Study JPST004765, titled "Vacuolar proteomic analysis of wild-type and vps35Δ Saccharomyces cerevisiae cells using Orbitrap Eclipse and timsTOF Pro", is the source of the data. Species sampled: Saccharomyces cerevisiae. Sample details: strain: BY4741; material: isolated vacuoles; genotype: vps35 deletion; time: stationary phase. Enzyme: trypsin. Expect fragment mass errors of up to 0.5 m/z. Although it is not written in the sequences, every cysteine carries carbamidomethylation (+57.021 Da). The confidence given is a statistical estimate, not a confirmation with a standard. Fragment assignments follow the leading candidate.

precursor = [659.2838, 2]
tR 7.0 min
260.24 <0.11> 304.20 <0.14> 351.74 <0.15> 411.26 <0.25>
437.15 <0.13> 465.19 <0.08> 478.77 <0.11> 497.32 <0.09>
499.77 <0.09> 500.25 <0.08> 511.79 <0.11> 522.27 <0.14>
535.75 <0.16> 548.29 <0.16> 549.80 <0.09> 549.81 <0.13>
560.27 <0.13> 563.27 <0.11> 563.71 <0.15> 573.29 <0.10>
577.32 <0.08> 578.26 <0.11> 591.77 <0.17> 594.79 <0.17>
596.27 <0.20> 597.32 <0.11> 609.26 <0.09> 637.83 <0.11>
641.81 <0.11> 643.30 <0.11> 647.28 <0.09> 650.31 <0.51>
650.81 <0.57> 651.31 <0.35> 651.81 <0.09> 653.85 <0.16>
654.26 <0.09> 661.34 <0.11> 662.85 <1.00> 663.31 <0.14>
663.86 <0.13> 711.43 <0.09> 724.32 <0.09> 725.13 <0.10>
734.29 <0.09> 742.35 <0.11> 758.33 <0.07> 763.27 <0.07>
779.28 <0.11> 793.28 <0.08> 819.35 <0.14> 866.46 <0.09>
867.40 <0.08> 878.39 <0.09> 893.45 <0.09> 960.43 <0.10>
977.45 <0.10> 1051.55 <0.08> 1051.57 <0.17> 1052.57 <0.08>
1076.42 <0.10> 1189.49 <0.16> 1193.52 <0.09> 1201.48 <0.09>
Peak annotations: 411.26 y3 | 742.35 y6 | 960.43 y8 | 1189.49 y10 | 663.31 b6 | 724.32 y6-18 | 650.31 precursor-18(2+)
Candidate: KNDSMSEDYTK
ID confidence: 99%
Molecular formula: C53H84N14O23S
Explained intensity: 15%
Cleavages seen: 5 of 10
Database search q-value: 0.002
Protein: Sorting nexin-4 (SNX4, P47057)
Taxon: Saccharomyces cerevisiae